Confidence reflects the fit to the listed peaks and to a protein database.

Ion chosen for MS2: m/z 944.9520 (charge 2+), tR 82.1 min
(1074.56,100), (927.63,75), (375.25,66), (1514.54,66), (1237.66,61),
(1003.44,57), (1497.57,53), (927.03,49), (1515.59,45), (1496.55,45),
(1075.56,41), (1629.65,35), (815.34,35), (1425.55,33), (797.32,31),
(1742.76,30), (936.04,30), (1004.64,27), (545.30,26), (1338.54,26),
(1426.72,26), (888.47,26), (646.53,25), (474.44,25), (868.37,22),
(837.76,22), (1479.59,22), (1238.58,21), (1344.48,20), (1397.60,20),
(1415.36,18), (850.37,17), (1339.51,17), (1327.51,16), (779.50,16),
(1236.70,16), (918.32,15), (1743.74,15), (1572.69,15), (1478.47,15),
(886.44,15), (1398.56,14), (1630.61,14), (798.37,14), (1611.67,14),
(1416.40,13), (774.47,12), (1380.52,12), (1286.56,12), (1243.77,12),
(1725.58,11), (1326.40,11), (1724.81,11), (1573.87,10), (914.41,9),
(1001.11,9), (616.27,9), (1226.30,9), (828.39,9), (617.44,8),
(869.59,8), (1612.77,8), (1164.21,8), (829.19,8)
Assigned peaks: 1074.56 (y10); 375.25 (y3); 1514.54 (b14); 1237.66 (y11); 1003.44 (y9); 1515.59 (b14 iso1); 1496.55 (b14-H2O); 1075.56 (y10 iso1); 1629.65 (b15); 815.34 (b7); 1425.55 (y13); 797.32 (b7-H2O); 1742.76 (b16); 936.04 (p-H2O++); 1004.64 (y9 iso1); 545.30 (y5); 1338.54 (y12); 1426.72 (y13 iso1); 888.47 (y8); 868.37 (b8-H2O); 1238.58 (y11 iso1); 1344.48 (b12); 1397.60 (b13-H2O); 1339.51 (y12 iso1); 1327.51 (b12-NH3); 1743.74 (b16 iso1); 1572.69 (y14); 886.44 (b8); 1630.61 (b15 iso1); 1611.67 (b15-H2O); 774.47 (y7); 1724.81 (b16-H2O); 1573.87 (y14 iso1); 828.39 (y15-H2O++)
Ranking: {"SQTFSTYADNQTAVDIK": 0.99}
Modifications: none
Elemental formula: C81H125N21O31
Monoisotopic mass: 1887.8850 Da
Share of listed intensity explained: 66%
Measured neutral mass: 1887.889 Da

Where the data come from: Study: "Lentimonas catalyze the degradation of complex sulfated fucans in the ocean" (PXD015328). Conditions of this sample: organism: Lentimonas sp; material: cells; extract: soluble proteins, in-gel tryptic digest. enzyme=trypsin. Instrument and fragmentation method: LTQ Orbitrap, CID. Fragments were measured at unit resolution, so match them within 0.5 m/z.